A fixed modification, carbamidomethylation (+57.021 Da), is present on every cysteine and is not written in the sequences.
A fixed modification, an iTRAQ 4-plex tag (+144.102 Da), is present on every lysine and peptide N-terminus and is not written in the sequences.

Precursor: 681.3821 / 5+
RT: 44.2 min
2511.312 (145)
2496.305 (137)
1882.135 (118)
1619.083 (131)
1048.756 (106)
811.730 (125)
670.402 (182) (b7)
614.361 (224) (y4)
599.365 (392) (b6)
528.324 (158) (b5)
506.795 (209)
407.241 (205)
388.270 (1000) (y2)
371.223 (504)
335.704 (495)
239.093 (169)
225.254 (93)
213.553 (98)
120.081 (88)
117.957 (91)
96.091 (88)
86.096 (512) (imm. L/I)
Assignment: AVAAAAAAAVTPAAIAAATTTLAQEEPVAAPEPK (low, 60%)

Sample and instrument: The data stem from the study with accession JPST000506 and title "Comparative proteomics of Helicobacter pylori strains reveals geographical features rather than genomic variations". Recorded for this sample: organism: Helicobacter pylori. The digesting enzyme was trypsin.